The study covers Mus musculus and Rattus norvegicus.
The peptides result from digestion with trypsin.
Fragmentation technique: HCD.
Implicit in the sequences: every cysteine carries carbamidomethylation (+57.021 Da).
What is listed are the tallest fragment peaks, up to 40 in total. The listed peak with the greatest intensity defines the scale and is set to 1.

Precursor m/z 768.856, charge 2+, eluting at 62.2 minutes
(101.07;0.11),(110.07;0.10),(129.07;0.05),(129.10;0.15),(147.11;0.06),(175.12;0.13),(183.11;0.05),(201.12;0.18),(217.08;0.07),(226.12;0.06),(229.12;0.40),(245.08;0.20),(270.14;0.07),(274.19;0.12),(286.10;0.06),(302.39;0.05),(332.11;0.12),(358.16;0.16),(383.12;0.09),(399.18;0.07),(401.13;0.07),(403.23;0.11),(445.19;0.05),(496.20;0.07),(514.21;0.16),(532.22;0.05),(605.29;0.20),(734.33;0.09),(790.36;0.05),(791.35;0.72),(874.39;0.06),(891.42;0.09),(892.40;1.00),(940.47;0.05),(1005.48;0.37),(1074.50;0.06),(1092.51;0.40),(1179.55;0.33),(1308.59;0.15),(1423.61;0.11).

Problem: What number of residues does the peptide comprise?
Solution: The peptide is 14 residues long.

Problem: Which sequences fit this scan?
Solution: IDESSLTGESDQ[Deamidated]VR
Estimated confidence: 99%

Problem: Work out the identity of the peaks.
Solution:
y8 892.40
y7 791.35
b2 229.12
y10 1092.51
y9 1005.48
y11 1179.55
y5 605.29
int DE 245.08
a2 201.12
b3 358.16
b5-H2O 514.21
y12 1308.59
y1 175.12
int DES 332.11
y2 274.19
y3 403.23
y13 1423.61
y6 734.33
int ES 217.08
y8-H2O 874.39
y10-H2O 1074.50
b4 445.19
b5 532.22